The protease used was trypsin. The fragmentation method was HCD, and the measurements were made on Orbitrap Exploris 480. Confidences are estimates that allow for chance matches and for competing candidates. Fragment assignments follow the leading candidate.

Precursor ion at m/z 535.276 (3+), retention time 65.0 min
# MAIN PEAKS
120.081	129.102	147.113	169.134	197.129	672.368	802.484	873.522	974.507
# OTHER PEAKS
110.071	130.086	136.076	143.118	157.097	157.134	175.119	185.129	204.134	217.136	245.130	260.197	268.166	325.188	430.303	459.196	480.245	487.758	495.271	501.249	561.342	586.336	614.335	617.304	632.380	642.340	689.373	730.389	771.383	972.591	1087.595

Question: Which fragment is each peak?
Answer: y1 = 147.113, y2 = 204.134, y4 = 480.245, y5 = 617.304, y6 = 730.389, y8 = 974.507, y8²⁺ = 487.758, y9 = 1087.595, b2 = 157.097, y1-NH3 = 130.086, a2 = 129.102, PFLH internal = 495.271, PFLHF internal = 642.340, PFLHFE internal = 771.383, immonium H = 110.071, immonium F = 120.081

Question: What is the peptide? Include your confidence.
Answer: VGGDSTLPFLHFEGK
Posterior probability: 99%

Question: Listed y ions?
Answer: y1, y2, y4, y5, y6, y8 and y9.